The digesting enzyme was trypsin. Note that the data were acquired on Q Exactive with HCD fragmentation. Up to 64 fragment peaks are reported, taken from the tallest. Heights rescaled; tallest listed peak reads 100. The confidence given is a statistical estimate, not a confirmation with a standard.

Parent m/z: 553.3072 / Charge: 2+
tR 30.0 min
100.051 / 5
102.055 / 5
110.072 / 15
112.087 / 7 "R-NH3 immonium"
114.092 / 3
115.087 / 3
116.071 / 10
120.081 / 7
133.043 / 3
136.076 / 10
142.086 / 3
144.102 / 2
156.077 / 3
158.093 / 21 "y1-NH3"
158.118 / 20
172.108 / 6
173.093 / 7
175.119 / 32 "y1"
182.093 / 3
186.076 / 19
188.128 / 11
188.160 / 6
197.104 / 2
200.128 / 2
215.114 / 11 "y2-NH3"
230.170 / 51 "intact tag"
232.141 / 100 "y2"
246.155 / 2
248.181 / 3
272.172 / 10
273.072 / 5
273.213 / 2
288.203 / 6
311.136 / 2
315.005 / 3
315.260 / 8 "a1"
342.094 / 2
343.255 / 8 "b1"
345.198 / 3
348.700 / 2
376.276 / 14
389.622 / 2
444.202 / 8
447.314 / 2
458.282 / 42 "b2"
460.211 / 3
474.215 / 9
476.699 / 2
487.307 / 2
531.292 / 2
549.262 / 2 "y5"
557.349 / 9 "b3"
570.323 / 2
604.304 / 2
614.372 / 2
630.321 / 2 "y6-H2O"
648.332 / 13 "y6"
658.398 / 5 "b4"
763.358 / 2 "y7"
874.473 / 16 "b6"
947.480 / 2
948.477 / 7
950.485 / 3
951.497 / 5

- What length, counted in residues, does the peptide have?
  It has 8 residues.

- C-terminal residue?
  R, arginine.

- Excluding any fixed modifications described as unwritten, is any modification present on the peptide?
  Reportable modification: yes; a TMT 6/10/11-plex tag on the N-terminus.

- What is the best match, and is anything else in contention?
  [+229.1629]-IDVTTDGR (0.99)

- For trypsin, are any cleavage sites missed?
  Missed sites: 0.

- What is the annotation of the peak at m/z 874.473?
  You are looking at b6 at m/z 874.473, which corresponds to the first 6 residues (IDVTTD), charge 1+.

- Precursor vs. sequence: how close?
  Theoretical m/z 553.3062; mass error +1.9 ppm.